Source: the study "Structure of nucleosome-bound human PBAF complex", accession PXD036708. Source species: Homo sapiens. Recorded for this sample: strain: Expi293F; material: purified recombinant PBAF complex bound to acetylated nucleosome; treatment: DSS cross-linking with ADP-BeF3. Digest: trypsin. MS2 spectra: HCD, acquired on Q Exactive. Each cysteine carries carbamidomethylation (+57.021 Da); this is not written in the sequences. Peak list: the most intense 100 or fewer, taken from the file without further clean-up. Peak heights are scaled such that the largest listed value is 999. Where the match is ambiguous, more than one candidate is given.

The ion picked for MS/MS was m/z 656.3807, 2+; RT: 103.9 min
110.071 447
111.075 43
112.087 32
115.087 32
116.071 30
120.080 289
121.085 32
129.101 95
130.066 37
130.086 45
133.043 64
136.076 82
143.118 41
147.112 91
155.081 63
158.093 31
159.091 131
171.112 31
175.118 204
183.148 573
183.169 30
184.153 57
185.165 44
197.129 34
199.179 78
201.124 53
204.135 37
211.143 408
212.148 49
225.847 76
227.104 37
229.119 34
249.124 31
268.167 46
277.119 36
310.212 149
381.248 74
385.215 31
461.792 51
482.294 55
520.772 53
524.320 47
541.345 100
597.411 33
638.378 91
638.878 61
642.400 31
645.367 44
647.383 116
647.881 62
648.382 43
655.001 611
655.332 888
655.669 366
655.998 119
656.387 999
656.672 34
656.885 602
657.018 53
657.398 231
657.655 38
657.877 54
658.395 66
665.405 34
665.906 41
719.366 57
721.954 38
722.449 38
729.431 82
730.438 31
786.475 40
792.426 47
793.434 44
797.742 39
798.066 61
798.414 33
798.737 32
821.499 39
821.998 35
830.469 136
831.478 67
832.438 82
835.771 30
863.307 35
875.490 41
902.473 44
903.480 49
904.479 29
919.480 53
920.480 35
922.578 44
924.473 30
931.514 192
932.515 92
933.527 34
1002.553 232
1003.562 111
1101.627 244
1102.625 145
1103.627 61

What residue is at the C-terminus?
That is arginine (R).

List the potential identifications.
PIVATTSTPGIVR 99%

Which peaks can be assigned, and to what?
112.087 imm. R-NH3; 143.118 int VA-CO; 155.081 int PG; 158.093 y1-NH3; 171.112 int VA; 175.118 y1; 183.148 a2; 184.153 a2 iso1; 211.143 b2; 212.148 b2 iso1; 268.167 int PGI; 310.212 b3; 381.248 b4; 482.294 b5; 524.320 y5-NH3; 541.345 y5; 642.400 y6; 647.383 precursor-H2O++; 647.881 precursor-H2O++ iso1; 648.382 precursor-H2O++ iso2; 656.387 precursor++; 656.885 precursor++ iso1; 729.431 y7; 730.438 y7 iso1; 830.469 y8; 831.478 y8 iso1; 931.514 y9; 932.515 y9 iso1; 1002.553 y10; 1003.562 y10 iso1; 1101.627 y11; 1102.625 y11 iso1; 1103.627 y11 iso2

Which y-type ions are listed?
y1, y5, y6, y7, y8, y9, y10 and y11.

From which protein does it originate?
INO80 complex subunit C (INO80C, Q6PI98), residues 6 to 18.

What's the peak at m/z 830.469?
The peak at m/z 830.469 belongs to y8, i.e. the last 8 residues (TSTPGIVR), charge 1+.

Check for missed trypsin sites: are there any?
None.